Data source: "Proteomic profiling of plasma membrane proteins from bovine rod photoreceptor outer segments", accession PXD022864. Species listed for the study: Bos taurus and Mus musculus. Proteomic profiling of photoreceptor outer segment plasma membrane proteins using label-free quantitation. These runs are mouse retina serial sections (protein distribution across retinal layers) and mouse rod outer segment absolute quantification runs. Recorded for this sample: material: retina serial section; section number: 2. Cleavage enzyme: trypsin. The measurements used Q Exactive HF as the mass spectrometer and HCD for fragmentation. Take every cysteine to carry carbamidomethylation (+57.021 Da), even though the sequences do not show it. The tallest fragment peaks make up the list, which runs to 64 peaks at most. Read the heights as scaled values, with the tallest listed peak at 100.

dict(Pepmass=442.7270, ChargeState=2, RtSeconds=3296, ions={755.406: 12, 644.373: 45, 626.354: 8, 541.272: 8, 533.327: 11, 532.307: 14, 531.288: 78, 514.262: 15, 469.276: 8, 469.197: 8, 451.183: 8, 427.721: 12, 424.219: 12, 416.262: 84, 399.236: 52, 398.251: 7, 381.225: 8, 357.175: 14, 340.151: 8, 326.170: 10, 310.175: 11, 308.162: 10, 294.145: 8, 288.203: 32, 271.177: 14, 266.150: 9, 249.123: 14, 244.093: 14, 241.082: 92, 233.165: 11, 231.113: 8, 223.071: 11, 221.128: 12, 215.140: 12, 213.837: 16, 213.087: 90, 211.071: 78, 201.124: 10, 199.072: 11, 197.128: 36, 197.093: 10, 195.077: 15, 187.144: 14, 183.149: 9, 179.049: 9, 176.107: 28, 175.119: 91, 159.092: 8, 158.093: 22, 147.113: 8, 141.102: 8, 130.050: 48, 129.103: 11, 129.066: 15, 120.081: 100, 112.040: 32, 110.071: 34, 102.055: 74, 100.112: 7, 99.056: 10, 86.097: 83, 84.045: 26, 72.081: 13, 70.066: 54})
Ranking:
#1 (pyro)-QEVEQLR - 0.99
Modifications: cyclisation to pyroglutamate on the N-terminus
Chemical formula: C37H61N11O14
Calculated monoisotopic mass: 883.4399 Da
Mass error: -0.6 ppm
Explained intensity: 50%
Bonds covered: 6 of 6
Observed mass: 883.439 Da
Matched peaks:
175.12 → y1 +R
288.20 → y2 +L
416.26 → y3 +Q
644.37 → y5 +VE
112.04 → b1 +(pyro)-Q
241.08 → b2 +E
340.15 → b3 +V
469.20 → b4 +E
158.09 → y1-NH3
271.18 → y2-NH3
398.25 → y3-H2O
399.24 → y3-NH3
755.41 → y6-H2O
223.07 → b2-H2O
451.18 → b4-H2O
84.05 → a1
213.09 → a2
357.18 → internal VEQ
72.08 → imm V
86.10 → imm L/I
102.06 → imm E